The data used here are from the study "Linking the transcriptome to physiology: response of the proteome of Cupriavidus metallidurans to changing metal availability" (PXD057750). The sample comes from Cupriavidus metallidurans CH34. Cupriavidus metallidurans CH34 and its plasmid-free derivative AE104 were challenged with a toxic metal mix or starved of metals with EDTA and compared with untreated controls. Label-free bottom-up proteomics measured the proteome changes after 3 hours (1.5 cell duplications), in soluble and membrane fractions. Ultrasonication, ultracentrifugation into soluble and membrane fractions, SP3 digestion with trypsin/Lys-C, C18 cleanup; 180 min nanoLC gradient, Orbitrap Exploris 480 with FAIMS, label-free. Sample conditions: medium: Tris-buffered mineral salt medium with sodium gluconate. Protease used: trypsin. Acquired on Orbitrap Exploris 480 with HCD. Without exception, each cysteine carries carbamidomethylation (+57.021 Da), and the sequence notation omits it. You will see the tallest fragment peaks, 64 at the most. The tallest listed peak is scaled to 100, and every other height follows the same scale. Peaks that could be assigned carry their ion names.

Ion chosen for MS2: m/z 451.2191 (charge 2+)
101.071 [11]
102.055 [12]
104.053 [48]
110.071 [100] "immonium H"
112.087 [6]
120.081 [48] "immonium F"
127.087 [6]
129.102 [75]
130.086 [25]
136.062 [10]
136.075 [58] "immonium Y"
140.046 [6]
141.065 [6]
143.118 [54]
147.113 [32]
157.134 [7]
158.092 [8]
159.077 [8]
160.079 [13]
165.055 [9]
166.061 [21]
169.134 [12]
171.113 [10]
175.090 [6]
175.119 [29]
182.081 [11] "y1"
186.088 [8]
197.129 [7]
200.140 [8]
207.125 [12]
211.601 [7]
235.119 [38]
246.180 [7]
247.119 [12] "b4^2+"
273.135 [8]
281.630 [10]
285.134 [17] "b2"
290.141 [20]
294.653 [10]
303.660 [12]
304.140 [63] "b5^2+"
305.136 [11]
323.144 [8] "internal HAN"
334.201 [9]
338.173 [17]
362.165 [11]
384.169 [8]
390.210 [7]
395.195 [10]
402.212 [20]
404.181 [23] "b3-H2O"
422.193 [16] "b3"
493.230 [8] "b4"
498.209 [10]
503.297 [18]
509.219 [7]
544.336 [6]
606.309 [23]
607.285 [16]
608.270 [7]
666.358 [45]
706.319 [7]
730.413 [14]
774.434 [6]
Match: HFHANIY - fairly confident, 90%
Mods: none
Monoisotopic mass: 900.4242 Da
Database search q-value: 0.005
Species: Cupriavidus metallidurans
Residues whose order the peaks leave open: H1-F2